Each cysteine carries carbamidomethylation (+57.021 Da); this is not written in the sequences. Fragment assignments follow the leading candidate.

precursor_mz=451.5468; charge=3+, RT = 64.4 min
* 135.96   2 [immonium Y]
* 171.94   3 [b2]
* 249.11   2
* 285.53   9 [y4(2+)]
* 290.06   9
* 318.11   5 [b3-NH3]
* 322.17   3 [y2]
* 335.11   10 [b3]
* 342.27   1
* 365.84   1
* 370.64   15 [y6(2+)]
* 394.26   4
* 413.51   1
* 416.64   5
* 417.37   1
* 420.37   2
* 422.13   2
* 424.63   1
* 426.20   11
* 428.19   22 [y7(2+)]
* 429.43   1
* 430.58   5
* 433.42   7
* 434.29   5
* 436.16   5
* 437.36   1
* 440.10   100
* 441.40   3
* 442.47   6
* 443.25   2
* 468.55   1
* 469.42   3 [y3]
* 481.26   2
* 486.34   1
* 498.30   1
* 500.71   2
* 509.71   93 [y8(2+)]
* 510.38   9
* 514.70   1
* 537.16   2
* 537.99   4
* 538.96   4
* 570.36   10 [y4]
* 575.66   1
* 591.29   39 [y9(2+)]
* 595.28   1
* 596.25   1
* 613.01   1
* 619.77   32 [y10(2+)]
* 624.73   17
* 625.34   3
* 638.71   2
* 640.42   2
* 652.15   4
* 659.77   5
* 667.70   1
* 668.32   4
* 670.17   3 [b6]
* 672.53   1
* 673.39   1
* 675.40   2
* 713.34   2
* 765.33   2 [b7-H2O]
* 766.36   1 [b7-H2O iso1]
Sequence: NGYYDGITFHR[Label:13C(6)15N(4)]
How sure: confident, 99%
Alternative assignments: n/a
PTMs: a heavy SILAC label on R11
Calculated mass: 1351.6185 Da
Explained intensity: 50%
Bond coverage: 9 of 10

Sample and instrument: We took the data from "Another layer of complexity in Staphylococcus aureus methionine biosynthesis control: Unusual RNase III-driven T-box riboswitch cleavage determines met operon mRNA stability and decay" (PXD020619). The sample was sourced from Staphylococcus aureus subsp. aureus str. Newman. Protein cleavage by trypsin. Ions fragmented via CID. Fragment m/z values are accurate only to about 0.5.